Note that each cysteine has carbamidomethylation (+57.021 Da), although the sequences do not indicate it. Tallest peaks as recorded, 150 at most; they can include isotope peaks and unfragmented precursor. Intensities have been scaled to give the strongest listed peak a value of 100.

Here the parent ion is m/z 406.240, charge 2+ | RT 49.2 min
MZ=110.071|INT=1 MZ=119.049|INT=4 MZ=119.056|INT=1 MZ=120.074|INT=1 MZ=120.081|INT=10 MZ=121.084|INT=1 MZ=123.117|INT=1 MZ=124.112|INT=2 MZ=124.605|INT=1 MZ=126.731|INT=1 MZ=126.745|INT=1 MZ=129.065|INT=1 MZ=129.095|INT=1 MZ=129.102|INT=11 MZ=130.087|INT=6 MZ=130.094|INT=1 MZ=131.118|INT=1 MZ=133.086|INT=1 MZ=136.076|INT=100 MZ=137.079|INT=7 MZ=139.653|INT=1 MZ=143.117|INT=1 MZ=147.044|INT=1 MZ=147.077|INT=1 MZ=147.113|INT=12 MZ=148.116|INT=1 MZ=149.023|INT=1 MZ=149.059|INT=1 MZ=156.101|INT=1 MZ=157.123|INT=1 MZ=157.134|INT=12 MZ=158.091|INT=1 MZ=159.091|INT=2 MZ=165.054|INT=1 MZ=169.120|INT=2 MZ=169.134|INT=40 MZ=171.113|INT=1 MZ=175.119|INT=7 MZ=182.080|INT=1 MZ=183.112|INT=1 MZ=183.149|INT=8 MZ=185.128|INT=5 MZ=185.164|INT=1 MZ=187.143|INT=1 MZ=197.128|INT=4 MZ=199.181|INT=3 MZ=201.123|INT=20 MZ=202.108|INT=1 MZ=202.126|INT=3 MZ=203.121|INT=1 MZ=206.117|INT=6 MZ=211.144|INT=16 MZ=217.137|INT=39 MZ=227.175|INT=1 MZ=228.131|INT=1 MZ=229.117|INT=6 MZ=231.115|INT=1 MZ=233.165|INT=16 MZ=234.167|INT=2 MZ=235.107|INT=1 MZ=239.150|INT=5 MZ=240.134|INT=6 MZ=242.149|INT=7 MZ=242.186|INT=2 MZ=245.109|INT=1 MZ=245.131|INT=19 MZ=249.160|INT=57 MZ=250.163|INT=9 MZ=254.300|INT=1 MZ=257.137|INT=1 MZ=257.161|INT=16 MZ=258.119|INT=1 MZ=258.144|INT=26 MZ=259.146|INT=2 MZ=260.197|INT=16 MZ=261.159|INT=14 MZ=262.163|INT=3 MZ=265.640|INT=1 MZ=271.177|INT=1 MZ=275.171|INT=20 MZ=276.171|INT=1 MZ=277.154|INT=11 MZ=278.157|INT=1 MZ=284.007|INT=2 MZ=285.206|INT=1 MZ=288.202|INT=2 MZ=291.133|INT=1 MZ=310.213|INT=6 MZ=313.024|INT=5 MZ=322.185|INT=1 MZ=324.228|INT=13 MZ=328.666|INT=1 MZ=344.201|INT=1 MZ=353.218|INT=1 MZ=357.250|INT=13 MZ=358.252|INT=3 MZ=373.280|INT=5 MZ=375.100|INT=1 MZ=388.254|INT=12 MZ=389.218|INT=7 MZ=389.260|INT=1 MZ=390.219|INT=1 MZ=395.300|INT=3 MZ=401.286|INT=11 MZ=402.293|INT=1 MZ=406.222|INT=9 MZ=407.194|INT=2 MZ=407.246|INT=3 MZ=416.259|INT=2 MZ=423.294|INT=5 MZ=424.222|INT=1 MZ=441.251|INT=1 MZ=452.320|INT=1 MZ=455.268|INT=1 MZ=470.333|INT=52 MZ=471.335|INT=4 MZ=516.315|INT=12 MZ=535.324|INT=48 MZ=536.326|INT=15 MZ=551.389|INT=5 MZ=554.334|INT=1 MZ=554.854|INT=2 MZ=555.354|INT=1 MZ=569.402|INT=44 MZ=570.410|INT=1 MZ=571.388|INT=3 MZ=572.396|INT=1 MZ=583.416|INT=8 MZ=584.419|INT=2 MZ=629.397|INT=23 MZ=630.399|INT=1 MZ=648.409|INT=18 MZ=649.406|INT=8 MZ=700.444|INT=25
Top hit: YLFIQK, probability 90% or YLFLQK, probability 10%
Modifications: none
Chemical formula: C41H62N8O9
Monoisotopic mass: 810.4640 Da
Share of listed intensity explained: 41%
Cleavages seen: 5 of 5
Annotated peaks for the first candidate: 147.113 is y1; 275.171 is y2; 388.254 is y3; 535.324 is y4; 648.409 is y5; 277.154 is b2; 424.222 is b3; 129.102 is y1-H2O; 130.087 is y1-NH3; 257.161 is y2-H2O; 258.144 is y2-NH3; 249.160 is a2; 389.218 is internal FIQ; 120.081 is imm(F); 136.076 is imm(Y); 121.084 is imm(F) 13C; 137.079 is imm(Y) 13C; 148.116 is y1 13C; 250.163 is a2 13C; 259.146 is y2-NH3 13C; 278.157 is b2 13C; 389.260 is y3 13C; 390.219 is internal FIQ 13C; 536.326 is y4 13C; 649.406 is y5 13C

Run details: The sample was sourced from Homo sapiens. For digestion, trypsin was used. Tandem mass spectra were obtained by HCD.